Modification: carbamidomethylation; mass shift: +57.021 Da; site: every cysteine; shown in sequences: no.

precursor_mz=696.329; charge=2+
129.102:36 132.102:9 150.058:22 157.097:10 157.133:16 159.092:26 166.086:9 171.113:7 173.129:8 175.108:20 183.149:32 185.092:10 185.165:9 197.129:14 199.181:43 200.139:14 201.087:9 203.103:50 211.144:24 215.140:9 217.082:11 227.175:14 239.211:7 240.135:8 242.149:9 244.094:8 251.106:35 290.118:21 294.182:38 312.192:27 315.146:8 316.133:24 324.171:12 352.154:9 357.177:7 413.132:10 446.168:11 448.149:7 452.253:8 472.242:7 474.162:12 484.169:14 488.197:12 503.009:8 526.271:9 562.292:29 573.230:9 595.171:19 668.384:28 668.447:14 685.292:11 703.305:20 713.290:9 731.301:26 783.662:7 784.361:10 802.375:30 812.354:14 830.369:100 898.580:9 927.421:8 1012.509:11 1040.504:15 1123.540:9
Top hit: KEDDGWVPITTM
Estimated probability: 99%
Chemical formula: C61H94N14O21S; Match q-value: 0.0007; Protein match: Lupus La protein (ssb-1, O01806); Species: Caenorhabditis elegans; Measured neutral mass: 1390.643 Da; Specificity: one end was not made by the enzyme; Order taken from the database: K1-D4, G5-W6
Marked peaks:
m/z 150.058: y1
m/z 251.106: y2
m/z 352.154: y3
m/z 562.292: y5
m/z 488.197: b4
m/z 731.301: b6
m/z 830.369: b7
m/z 927.421: b8
m/z 1040.504: b9
m/z 240.135: b2-H2O
m/z 713.290: b6-H2O
m/z 812.354: b7-H2O
m/z 1123.540: b10-H2O
m/z 703.305: a6
m/z 802.375: a7
m/z 1012.509: a9
m/z 294.182: PIT-H2O internal
m/z 312.192: PIT internal
m/z 474.162: DDGW internal
m/z 159.092: imm(W)

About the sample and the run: Species sampled: Caenorhabditis elegans. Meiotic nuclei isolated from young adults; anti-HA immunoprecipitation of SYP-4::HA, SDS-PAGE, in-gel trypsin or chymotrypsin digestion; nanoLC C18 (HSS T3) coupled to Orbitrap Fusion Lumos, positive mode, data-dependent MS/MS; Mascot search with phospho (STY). Conditions of this sample: strain: syp-4::ha(ie29); gfp::cosa-1(meIs8); genotype: HA-tagged SYP-4, GFP-tagged COSA-1; material: meiotic nuclei from germline; time: young adult (48 hours after L1); medium: peptone-enriched nematode growth medium with E. coli OP50; treatment: bait: anti-HA antibody (SYP-4::HA); extract: anti-HA immunoprecipitation, in-gel digestion. Digestion of the proteins employed chymotrypsin.